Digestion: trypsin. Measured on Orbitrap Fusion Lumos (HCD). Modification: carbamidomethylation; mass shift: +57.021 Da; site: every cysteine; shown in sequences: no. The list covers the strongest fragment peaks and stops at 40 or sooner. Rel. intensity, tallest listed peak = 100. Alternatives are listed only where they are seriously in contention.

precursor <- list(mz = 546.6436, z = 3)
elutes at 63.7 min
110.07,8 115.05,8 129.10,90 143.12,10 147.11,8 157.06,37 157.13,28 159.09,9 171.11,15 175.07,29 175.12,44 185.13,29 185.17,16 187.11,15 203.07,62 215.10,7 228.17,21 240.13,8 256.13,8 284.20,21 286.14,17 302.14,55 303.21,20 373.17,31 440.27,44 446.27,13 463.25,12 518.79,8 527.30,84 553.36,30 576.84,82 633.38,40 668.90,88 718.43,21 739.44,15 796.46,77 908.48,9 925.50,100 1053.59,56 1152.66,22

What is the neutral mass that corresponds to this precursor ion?
The expression (m/z − 1.00728) × 3 evaluates to 1636.909 Da.

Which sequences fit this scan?
  SDVAIVKEGWLHKR - 99%

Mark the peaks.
[(175.12, "y1 +R"), (303.21, "y2 +K"), (440.27, "y3 +H"), (553.36, "y4 +L"), (739.44, "y5 +W"), (796.46, "y6 +G"), (925.50, "y7 +E"), (463.25, "y7(2+)"), (1053.59, "y8 +K"), (527.30, "y8(2+)"), (1152.66, "y9 +V"), (576.84, "y9(2+)"), (633.38, "y10(2+) +I"), (668.90, "y11(2+) +A"), (446.27, "y11(3+)"), (718.43, "y12(2+) +V"), (203.07, "b2 +SD"), (302.14, "b3 +V"), (373.17, "b4 +A"), (908.48, "y7-NH3"), (518.79, "y8-NH3(2+)"), (175.07, "a2"), (143.12, "VA-CO internal"), (157.13, "AI-CO internal"), (171.11, "VA internal"), (185.13, "AI internal"), (187.11, "DV-CO internal"), (215.10, "DV internal"), (228.17, "VK internal"), (284.20, "VAI internal"), (286.14, "DVA internal"), (110.07, "immonium H"), (159.09, "immonium W")]